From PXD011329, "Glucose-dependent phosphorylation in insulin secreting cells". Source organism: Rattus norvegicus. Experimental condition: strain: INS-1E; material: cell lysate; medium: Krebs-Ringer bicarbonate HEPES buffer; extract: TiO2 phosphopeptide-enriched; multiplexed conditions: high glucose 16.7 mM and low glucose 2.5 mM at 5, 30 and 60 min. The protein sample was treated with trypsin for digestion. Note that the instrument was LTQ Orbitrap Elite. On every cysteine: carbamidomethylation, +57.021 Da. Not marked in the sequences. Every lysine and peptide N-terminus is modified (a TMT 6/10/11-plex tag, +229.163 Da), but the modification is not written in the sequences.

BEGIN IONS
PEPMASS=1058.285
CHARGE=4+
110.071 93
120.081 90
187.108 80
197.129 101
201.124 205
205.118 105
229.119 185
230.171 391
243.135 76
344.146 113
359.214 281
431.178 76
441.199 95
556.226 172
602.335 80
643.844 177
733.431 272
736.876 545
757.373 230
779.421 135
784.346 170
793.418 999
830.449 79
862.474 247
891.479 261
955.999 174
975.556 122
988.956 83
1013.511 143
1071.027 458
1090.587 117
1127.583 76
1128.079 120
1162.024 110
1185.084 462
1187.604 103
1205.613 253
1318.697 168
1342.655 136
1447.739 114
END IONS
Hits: {"EPWDGKDGELPVEDDIDLSDVELDDLEKDEL": "almost certain"}
Chemical formula: C176[13C]12H292N37[15N]3O69; Calculated mass: 4229.0883 Da; Explained intensity: 86%; Cleavages seen: 18 of 30
Ions assigned: int(PV) 197.129; int(LS) 201.124; int(VE) 229.119; tag ion 230.171; y2-H2O 243.135; int(VED) 344.146; b1 359.214; int(DLSD) 431.178; int(PVED) 441.199; int(PVEDD) 556.226; int(EKD) 602.335; b7 2+ 643.844; y4 733.431; b9 2+ 736.876; b4 757.373; b10 2+ 793.418; y5 862.474; b12 2+ 891.479; b13 2+ 955.999; y6 975.556; b14 2+ 1013.511; b15 2+ 1071.027; y7 1090.587; b17 2+ 1185.084; y8-H2O 1187.604; y8 1205.613; y9 1318.697; b20 2+ 1342.655; y10 1447.739